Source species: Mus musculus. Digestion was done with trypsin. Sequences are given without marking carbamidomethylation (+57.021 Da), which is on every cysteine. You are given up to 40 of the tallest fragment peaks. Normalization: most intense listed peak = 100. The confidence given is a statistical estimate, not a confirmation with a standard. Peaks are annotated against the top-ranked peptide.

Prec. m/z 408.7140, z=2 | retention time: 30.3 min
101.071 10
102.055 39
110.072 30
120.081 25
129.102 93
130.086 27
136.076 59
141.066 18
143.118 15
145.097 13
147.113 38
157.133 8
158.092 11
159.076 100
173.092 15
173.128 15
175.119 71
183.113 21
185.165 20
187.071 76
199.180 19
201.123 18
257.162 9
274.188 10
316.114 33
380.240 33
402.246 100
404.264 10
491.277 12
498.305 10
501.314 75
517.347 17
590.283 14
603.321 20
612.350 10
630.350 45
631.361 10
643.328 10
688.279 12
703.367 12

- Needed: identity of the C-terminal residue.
  Arginine, i.e. R.

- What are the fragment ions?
  102.055 is E immonium; 158.092 is y1-17; 159.076 is a2; 175.119 is y1; 187.071 is b2; 257.162 is y2-17; 274.188 is y2; 316.114 is b3; 402.246 is y4; 501.314 is y5; 612.350 is y6-18

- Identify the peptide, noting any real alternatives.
  DAEVGAVR
Chance of being right: 0.99
Close rivals: n/a

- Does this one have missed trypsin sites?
  No.

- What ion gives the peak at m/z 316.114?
  What appears at m/z 316.114 is b3, namely the first 3 residues (DAE), charge 1+.

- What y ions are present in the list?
  y1, y2, y4 and y5.

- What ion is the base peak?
  That's y4 at m/z 402.246, in other words the last 4 residues (GAVR), charge 1+.